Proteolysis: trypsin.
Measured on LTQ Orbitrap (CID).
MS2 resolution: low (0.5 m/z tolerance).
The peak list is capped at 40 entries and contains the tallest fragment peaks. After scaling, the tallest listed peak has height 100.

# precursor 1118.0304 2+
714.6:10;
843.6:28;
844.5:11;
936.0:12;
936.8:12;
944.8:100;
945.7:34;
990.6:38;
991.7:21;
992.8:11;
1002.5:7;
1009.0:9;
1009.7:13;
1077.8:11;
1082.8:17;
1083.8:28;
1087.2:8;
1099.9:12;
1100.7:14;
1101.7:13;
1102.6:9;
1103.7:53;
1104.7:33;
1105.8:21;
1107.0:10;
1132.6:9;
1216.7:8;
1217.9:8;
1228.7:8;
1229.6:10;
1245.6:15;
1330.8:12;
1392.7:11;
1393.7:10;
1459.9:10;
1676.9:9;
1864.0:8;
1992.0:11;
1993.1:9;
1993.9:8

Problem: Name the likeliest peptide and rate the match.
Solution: FAEPDSEENILFEENVQPK
Conf.: firm, 99%
Also possible: n/a

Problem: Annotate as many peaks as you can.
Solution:
| m/z | ion |
|---|---|
| 944.8 | y16++ |
| 1103.7 | y9 |
| 990.6 | y8 |
| 1104.7 | y9 M+1 |
| 843.6 | y7 |
| 991.7 | y8 M+1 |
| 1245.6 | b11 |
| 1330.8 | y11 |
| 1992.0 | b17 |
| 844.5 | y7 M+1 |
| 1392.7 | b12 |
| 714.6 | y6 |
| 1393.7 | b12 M+1 |
| 1459.9 | y12 |
| 1009.0 | y17++ |
| 1993.1 | b17 M+1 |
| 1132.6 | b10 |
| 1228.7 | b11-NH3 |
| 1216.7 | y10 |
| 1864.0 | b16 |
| 1002.5 | b9-NH3 |

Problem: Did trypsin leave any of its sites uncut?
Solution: None were missed.

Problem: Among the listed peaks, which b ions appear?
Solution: b10, b11, b12, b16 and b17.